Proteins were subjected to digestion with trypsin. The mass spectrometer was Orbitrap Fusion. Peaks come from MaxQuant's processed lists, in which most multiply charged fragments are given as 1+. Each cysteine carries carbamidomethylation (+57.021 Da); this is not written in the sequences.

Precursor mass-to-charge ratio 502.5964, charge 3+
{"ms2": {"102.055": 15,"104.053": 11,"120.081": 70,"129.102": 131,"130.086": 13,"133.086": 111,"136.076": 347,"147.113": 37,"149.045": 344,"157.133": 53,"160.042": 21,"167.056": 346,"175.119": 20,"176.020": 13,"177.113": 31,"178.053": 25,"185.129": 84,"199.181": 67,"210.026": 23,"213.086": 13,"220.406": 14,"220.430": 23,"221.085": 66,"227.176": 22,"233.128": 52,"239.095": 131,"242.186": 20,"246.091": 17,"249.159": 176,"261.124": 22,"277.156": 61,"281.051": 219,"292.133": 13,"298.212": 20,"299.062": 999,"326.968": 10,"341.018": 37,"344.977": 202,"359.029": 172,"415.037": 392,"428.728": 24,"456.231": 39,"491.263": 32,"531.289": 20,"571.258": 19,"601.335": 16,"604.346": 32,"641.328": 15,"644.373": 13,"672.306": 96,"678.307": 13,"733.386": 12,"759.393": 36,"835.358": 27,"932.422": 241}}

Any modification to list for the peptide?
No, nothing to report.

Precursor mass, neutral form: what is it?
1504.767 Da, obtained as 3 × (m/z − 1.00728).

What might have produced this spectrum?
YLALLPYTDSHGR, probability 0.99

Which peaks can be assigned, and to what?
y1	175.119
y4	456.231
y5	571.258
y6	672.306
y8	932.422
b2	277.156
a2	249.159
LAL internal	298.212
Imm-Y	136.076

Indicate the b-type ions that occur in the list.
b2.